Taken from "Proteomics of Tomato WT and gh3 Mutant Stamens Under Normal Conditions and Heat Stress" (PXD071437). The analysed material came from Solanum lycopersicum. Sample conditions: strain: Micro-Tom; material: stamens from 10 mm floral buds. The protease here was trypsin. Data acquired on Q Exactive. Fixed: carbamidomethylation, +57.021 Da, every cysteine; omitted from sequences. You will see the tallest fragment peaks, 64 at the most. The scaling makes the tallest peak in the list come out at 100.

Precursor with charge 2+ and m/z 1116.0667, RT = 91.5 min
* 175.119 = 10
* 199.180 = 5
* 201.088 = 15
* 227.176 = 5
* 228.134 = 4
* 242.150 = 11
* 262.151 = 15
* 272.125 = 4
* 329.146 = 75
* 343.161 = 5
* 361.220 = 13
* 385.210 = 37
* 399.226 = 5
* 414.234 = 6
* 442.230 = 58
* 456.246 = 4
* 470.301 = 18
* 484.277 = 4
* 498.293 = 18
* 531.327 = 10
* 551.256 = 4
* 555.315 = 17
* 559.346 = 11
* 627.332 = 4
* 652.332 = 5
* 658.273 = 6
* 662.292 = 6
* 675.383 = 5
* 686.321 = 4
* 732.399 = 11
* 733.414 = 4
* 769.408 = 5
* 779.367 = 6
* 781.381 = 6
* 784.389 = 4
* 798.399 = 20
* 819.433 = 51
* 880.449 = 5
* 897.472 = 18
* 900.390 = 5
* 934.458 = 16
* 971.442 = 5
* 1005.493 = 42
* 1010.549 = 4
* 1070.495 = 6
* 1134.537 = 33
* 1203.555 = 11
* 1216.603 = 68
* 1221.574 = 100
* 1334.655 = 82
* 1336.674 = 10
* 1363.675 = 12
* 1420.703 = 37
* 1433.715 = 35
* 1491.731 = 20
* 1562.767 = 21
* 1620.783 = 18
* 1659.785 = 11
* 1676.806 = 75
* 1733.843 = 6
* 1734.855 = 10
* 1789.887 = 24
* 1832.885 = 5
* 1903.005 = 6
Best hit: AEQLINEVLSEADSGGSGLVSR (confident)
Chemical formula: C92H155N27O37 | Monoisotopic mass: 2230.1077 Da | Mass error: +5.0 ppm | Protein match: K Homology domain-containing protein (A0A3Q7JDH7) | Protein's organism: Solanum lycopersicum | Neutral mass: 2230.119 Da | Stretches of unproven order: A1-E2, G16-S17, G18-L19
Peak labels: y1 175.12 | int LI-CO 199.18 | b2 201.09 | int LI 227.18 | int IN 228.13 | int QL 242.15 | y2 262.15 | b3 329.15 | int NEV 343.16 | y3 361.22 | a4 414.23 | b4 442.23 | int INEV 456.25 | int EQLI 484.28 | y5 531.33 | b5 555.32 | b6-NH3 652.33 | y7 675.38 | y8 732.40 | b7-NH3 781.38 | b7 798.40 | y9 819.43 | b8-NH3 880.45 | b8 897.47 | y10 934.46 | y11 1005.49 | b9 1010.55 | y12 1134.54 | y13-H2O 1203.56 | y13 1221.57 | y14 1334.66 | y15 1433.72 | y16 1562.77 | y17-NH3 1659.79 | y17 1676.81 | y18 1789.89